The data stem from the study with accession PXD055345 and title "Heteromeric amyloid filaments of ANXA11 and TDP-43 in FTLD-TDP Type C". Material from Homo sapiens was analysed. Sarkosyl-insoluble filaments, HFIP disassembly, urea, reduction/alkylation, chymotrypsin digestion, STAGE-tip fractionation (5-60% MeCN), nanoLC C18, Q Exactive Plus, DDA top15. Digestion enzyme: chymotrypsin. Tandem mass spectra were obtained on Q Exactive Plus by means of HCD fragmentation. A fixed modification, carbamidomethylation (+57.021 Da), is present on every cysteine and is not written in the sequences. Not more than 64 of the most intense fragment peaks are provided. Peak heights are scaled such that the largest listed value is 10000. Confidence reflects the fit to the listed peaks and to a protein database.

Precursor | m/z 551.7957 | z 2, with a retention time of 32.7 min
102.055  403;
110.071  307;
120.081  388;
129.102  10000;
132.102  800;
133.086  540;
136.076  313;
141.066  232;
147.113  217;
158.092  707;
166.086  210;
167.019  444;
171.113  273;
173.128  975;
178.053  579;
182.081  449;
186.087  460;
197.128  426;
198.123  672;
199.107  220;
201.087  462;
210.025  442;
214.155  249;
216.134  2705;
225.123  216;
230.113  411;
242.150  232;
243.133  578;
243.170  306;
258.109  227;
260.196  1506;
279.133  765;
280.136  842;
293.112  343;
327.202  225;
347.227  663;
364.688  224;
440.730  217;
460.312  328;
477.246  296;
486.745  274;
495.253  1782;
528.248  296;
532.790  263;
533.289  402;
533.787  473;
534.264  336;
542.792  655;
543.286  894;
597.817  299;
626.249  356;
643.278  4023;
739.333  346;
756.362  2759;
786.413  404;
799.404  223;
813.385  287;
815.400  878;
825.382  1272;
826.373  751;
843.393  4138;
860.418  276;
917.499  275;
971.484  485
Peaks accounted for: 132.10 = y1 +L | 260.20 = y2 +K | 347.23 = y3 +S | 460.31 = y4 +I | 917.50 = y8 | 186.09 = b2 +NA | 528.25 = b5 +ARD | 643.28 = b6 +D | 756.36 = b7 +I | 843.39 = b8 +S | 971.48 = b9 +K | 243.17 = y2-NH3 | 626.25 = b6-NH3 | 739.33 = b7-NH3 | 825.38 = b8-H2O | 826.37 = b8-NH3 | 477.25 = b9-H2O 2+ | 158.09 = a2 | 815.40 = a8 | 542.79 = p-H2O 2+ | 543.29 = p-NH3 2+ | 198.12 = int(SK-H2O) | 216.13 = int(SK)
Call: NAARDDISKL (confidence 0.99)
Modified residues: none; Elemental formula: C45H79N15O17; Monoisotopic mass: 1101.5778 Da; Precursor error: -0.9 ppm; Bond coverage: 6 of 9; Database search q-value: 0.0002; Species: Homo sapiens; Order not shown by the fragments: N1-A2, A3-D5